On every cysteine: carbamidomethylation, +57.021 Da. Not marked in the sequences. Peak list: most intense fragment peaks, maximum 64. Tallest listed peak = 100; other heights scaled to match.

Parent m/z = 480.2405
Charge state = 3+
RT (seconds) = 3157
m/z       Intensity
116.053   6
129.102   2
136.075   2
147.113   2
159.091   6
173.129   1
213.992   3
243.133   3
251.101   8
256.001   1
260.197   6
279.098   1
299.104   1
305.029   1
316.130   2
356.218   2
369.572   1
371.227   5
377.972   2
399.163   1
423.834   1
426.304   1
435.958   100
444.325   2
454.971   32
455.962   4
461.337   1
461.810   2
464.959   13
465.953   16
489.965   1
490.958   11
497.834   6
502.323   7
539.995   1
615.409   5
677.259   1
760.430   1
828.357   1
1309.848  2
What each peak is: 147.11 [y_1+]; 260.20 [y_2+]; 502.32 [y_4+]; 615.41 [y_5+]; 279.10 [b_2+]; 129.10 [y_1-H2O+]; 371.23 [y_3-H2O+]; 677.26 [b_5-H2O+]; 251.10 [a_2+]; 136.08 [imm Y]; 159.09 [imm W]
Proposed peptides:
#1 DYWETELLQ[Deamidated]LK, 90%
Mods: deamidation on Q9
Calculated mass: 1437.7028 Da
Matched intensity: 17%
Backbone bonds with an ion: 5 of 10

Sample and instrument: Sample: Homo sapiens. Protein digestion was performed with trypsin. Ions fragmented via HCD.